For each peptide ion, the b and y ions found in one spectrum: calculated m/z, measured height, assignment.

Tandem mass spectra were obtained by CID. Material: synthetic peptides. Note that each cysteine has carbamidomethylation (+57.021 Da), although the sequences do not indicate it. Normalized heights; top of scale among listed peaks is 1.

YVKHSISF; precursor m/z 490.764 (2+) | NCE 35
166.086 (0.270)[y1] 253.118 (0.780)[y2]
263.139 (0.090)[b2] 359.698 (0.040)[y6²⁺]
364.708 (0.030)[b6²⁺] 366.202 (0.010)[y3]
391.234 (0.010)[b3] 408.224 (0.300)[b7²⁺]
409.232 (0.060)[y7²⁺] 590.293 (0.060)[y5]
615.325 (0.030)[b5] 718.388 (0.330)[y6]
728.409 (1.000)[b6] 815.441 (0.330)[b7]
817.457 (0.020)[y7]

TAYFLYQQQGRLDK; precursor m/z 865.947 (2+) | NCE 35
262.140 (0.030)[y2] 336.155 (0.120)[b3]
375.224 (0.070)[y3] 483.224 (0.090)[b4]
531.325 (0.060)[y4] 568.296 (0.130)[y9²⁺]
588.346 (0.300)[y5] 596.308 (0.130)[b5]
624.838 (0.120)[y10²⁺] 678.838 (0.030)[b11²⁺]
698.373 (0.580)[y11²⁺] 716.405 (0.230)[y6]
759.371 (0.080)[b6] 779.904 (0.740)[y12²⁺]
792.894 (0.030)[b13²⁺] 815.423 (0.090)[y13²⁺]
844.464 (0.400)[y7] 887.430 (0.040)[b7]
972.522 (0.490)[y8] 1015.488 (0.060)[b8]
1135.585 (1.000)[y9] 1143.547 (0.050)[b9]
1200.568 (0.020)[b10] 1248.670 (0.390)[y10]
1356.670 (0.190)[b11] 1395.738 (0.150)[y11]
1469.754 (0.150)[b12] 1558.801 (0.030)[y12]
1584.781 (0.250)[b13]

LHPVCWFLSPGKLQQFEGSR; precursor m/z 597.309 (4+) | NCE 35
251.150 (0.060)[b2] 319.172 (0.020)[y3]
362.175 (0.010)[y6²⁺] 397.194 (0.040)[b6²⁺]
416.223 (0.250)[y11³⁺] 445.233 (0.230)[y12³⁺]
447.271 (0.020)[b4] 448.215 (0.060)[y4]
470.729 (0.440)[b7²⁺] 474.917 (0.010)[b12³⁺]
482.928 (0.070)[y13³⁺] 512.611 (0.020)[b13³⁺]
527.271 (0.650)[b8²⁺] 531.951 (0.060)[y14³⁺]
546.793 (0.020)[y9²⁺] 555.297 (0.040)[b14³⁺]
570.787 (0.580)[b9²⁺] 575.304 (0.090)[y10²⁺]
607.302 (0.030)[b5] 619.313 (0.010)[b10²⁺]
623.831 (0.620)[y11²⁺] 647.824 (0.020)[b11²⁺]
667.347 (1.000)[y12²⁺] 680.344 (0.020)[y17³⁺]
690.021 (0.020)[b17³⁺] 709.028 (0.040)[b18³⁺]
712.695 (0.130)[y18³⁺] 723.342 (0.040)[y6]
723.889 (0.640)[y13²⁺] 738.038 (0.030)[b19³⁺]
758.381 (0.030)[y19³⁺] 768.413 (0.010)[b13²⁺]
793.381 (0.060)[b6] 797.423 (0.090)[y14²⁺]
832.443 (0.030)[b14²⁺] 890.462 (0.010)[y15²⁺]
896.472 (0.020)[b15²⁺] 940.450 (0.100)[b7]
1053.534 (0.050)[b8] 1140.566 (0.020)[b9]

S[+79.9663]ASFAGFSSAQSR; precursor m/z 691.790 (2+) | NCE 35
239.043 (0.060)[b2] 262.151 (0.100)[y2]
326.075 (0.110)[b3] 390.210 (0.130)[y3]
391.693 (0.020)[y7²⁺] 455.723 (0.120)[y9²⁺]
461.247 (0.200)[y4] 473.143 (0.050)[b4]
529.257 (0.070)[y10²⁺] 544.180 (0.230)[b5]
548.279 (0.330)[y5] 572.773 (0.200)[y11²⁺]
601.202 (0.040)[b6] 608.291 (0.020)[y12²⁺]
635.311 (0.920)[y6] 748.270 (0.070)[b7]
782.379 (0.250)[y7] 835.302 (0.030)[b8]
839.401 (1.000)[y8] 910.438 (0.490)[y9]
993.371 (0.020)[b10] 1057.506 (0.230)[y10]
1121.430 (0.060)[b11] 1144.538 (0.030)[y11]
1208.462 (0.020)[b12]

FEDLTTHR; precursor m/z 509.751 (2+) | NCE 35
175.119 (0.080)[y1] 277.118 (0.280)[b2]
312.178 (0.110)[y2] 314.182 (0.020)[y5²⁺]
371.696 (0.360)[y6²⁺] 392.145 (0.380)[b3]
413.226 (0.250)[y3] 436.217 (0.100)[y7²⁺]
514.273 (0.120)[y4] 606.277 (0.040)[b5]
627.357 (0.270)[y5] 742.384 (1.000)[y6]
844.384 (0.060)[b7] 871.427 (0.070)[y7]